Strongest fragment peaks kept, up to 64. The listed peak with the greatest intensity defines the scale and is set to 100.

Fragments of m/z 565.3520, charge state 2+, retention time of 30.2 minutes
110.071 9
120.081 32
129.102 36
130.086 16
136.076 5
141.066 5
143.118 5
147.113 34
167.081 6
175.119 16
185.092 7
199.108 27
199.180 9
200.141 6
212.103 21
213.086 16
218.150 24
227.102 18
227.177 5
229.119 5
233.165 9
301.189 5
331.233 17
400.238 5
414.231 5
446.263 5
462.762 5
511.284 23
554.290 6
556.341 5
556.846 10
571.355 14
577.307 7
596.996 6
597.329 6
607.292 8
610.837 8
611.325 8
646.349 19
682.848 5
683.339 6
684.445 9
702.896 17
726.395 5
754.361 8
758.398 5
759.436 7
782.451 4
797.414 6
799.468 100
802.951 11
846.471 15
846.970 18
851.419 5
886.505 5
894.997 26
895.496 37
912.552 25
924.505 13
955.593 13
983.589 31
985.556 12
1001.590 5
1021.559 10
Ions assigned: 147.11 -> y1 +K, 218.15 -> y2 +A, 331.23 -> y3 +L, 446.26 -> y4 +D, 571.36 -> b5, 684.45 -> b6 +L, 799.47 -> b7 +D, 400.24 -> b7++, 912.55 -> b8 +L, 983.59 -> b9 +A, 129.10 -> y1-H2O, 130.09 -> y1-NH3, 200.14 -> y2-H2O, 955.59 -> y9-H2O, 782.45 -> b7-NH3, 556.34 -> prec-H2O++
Proposed peptide: RTISLLDLAK, probability 99%
Elemental formula: C50H92N14O15 | Precursor error: +2.5 ppm | Source protein: Uncharacterized protein (Amuc_1704, B2UMG6) | Position in protein: 135-144 | Taxon: Akkermansia muciniphila | Measured neutral mass: 1128.689 Da | Stretches of unproven order: R1-L5

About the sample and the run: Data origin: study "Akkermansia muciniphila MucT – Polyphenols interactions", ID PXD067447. The sample was obtained from Akkermansia muciniphila ATCC BAA-835. Sample details: strain: MucT (ATCC BAA-835); material: cells; medium: basal medium; treatment: vehicle control; time: 12 h. Proteins were digested with trypsin. Acquisition: HCD on Orbitrap Exploris 480.